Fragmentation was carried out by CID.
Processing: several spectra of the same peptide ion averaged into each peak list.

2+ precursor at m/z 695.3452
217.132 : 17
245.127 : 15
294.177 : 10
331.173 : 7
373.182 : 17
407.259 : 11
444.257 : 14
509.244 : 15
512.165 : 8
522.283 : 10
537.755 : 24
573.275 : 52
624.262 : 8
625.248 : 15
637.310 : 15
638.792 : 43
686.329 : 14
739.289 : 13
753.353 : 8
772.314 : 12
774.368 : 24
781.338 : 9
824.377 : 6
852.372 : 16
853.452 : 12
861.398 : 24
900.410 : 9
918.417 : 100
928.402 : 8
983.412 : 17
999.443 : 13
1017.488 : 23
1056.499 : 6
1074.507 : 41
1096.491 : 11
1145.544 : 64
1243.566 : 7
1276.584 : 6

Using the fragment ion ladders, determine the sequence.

The 2+ precursor ion, m/z 695.3452, has neutral mass 1388.676 Da.

y ions: C-terminus first, starting mass water plus a proton (19.018):
y2 294.177: +275.159 = a gap, perhaps F + K
y3 407.259: +113.082 = L/I
y4 522.283: +115.024 = D
y5 637.310: +115.027 = D
y6 774.368: +137.058 = H
y7 861.398: +87.030 = S
y8 918.417: +57.019 = G
y9 1017.488: +99.071 = V
y10 1074.507: +57.019 = G
y11 1145.544: +71.037 = A
y12 1276.584: +131.040 = M
Subtracting the last y ion from MH+: 113.10 = L/I

b ladder (N-terminus first), start = proton (1.007):
b2 245.127: +244.120 = a gap, perhaps F + P, or L/I + M
b(n) 373.182: +128.055 = a gap, perhaps Q, or A + G
b(n) 753.353: +380.171 = a stretch that the mass alone does not identify
b(n) 983.412: +230.059 = perhaps D + D
b(n) 1096.491: +113.079 = L/I
b(n) 1243.566: +147.075 = F
From the last b ion to the whole peptide (MH+ - H2O): 128.11 = K

The assignment is LMAGVGSHDDLFK, and calculation gives its mass as 1388.676 Da. Note that the steps do not separate L from I.

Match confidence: high, 99%
Matched peaks: 217.132 = a2, 245.127 = b2, 294.177 = y2, 373.182 = b4, 407.259 = y3, 509.244 = y9^2, 522.283 = y4, 537.755 = y10^2, 573.275 = y11^2, 637.310 = y5, 638.792 = y12^2, 686.329 = p-H2O^2, 753.353 = b8, 774.368 = y6, 861.398 = y7, 900.410 = y8-H2O, 918.417 = y8, 983.412 = b10, 1017.488 = y9, 1056.499 = y10-H2O, 1074.507 = y10, 1096.491 = b11, 1145.544 = y11, 1243.566 = b12, 1276.584 = y12